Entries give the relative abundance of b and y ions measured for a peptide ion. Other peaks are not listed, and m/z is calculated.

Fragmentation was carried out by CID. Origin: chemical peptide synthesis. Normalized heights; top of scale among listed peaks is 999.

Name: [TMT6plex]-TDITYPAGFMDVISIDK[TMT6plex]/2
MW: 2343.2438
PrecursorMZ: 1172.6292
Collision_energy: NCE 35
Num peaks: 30
376.28 130 y1
446.24 240 b2
491.30 70 y2
559.33 120 b3
604.39 30 y3
660.38 260 b4
691.42 180 y4
804.50 90 y5
823.44 460 b5
903.57 270 y6
920.49 30 b6
991.53 110 b7
1018.60 70 y7
1048.55 70 b8
1149.64 130 y8
1195.62 60 b9
1296.71 60 y9
1326.66 50 b10
1353.73 150 y10
1424.77 50 y11
1441.69 190 b11
1521.82 999 y12
1540.76 60 b12
1653.84 100 b13
1684.88 120 y13
1740.87 20 b14
1785.93 120 y14
1853.96 20 b15
1899.01 100 y15
1968.98 210 b16

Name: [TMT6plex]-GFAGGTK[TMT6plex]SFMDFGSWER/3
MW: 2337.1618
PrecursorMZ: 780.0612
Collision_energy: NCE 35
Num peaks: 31
287.19 121 b1
434.26 182 b2
490.24 61 y3
505.30 182 b3
539.33 212 b7++
562.32 363 b4
577.27 61 y4
582.84 303 b8++
619.34 91 b5
634.29 121 y5
656.38 424 b9++
720.39 121 b6
721.90 303 b10++
781.36 212 y6
809.90 121 y11++
852.94 272 b12++
860.42 61 y12++
881.46 333 b13++
888.93 394 y13++
896.39 151 y7
917.44 303 y14++
924.97 454 b14++
952.96 272 y15++
1018.01 121 b15++
1026.50 212 y16++
1027.43 182 y8
1077.65 30 b7
1082.53 999 b16++
1164.68 30 b8
1174.50 91 y9
1261.53 121 y10

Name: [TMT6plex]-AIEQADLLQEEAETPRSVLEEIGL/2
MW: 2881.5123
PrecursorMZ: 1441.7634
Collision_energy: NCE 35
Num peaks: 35
414.29 50 b2
543.33 160 b3
560.29 30 y5
671.39 200 b4
742.43 160 b5
857.46 839 b6
859.48 80 y8
957.00 20 y17++
970.54 340 b7
1012.53 40 b16++
1013.54 30 y18++
1015.58 20 y9
1056.04 100 b17++
1083.62 340 b8
1106.57 20 y20++
1112.63 80 y10
1162.12 40 b19++
1170.60 10 y21++
1211.68 180 b9
1213.68 999 y11
1226.64 160 b20++
1235.12 20 y22++
1291.16 60 b21++
1340.73 240 b10
1342.72 140 y12
1347.71 50 b22++
1376.22 60 b23++
1413.76 240 y13
1469.77 190 b11
1540.81 130 b12
1542.80 160 y14
1669.85 539 b13
1671.84 260 y15
1799.90 70 y16
1912.99 100 y17

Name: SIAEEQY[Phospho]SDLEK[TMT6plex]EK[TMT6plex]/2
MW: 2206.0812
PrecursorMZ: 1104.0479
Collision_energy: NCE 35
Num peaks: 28
376.28 490 y1
401.20 20 b4
505.32 210 y2
530.25 70 b5
653.88 70 y7++
658.30 40 b6
775.40 130 y8++
839.43 60 y9++
851.89 40 b12++
862.58 909 y3
901.33 140 b7
903.95 70 y10++
916.41 50 b13++
968.47 210 y11++
988.37 130 b8
991.62 350 y4
1003.99 999 y12++
1060.53 609 y13++
1104.70 50 y5
1216.48 30 b10
1219.73 210 y6
1306.76 450 y7
1345.52 60 b11
1549.79 100 y8
1677.85 10 y9
1702.78 150 b12
1831.82 250 b13
1935.94 20 y11

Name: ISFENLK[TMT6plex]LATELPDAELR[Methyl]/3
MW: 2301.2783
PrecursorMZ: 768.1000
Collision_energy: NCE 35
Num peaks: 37
302.22 40 y2
357.69 10 y6++
414.23 10 y7++
431.26 10 y3
477.23 20 b4
478.76 10 y8++
502.30 40 y4
529.28 20 y9++
531.31 120 b7++
587.86 80 b8++
591.28 40 b5
617.33 50 y5
621.34 30 y11++
623.37 370 b9++
673.90 100 b10++
704.36 80 b6
714.38 999 y6
738.42 380 b11++
794.96 440 b12++
799.97 90 y12++
827.46 200 y7
843.49 20 b13++
856.51 40 y13++
901.00 20 b14++
913.53 60 y14++
936.52 30 b15++
956.50 180 y8
978.05 30 y15++
1001.04 50 b16++
1051.59 20 y16++
1057.55 490 y9
1061.62 40 b7
1095.10 10 y17++
1128.59 110 y10
1174.70 20 b8
1241.67 50 y11
1245.74 30 b9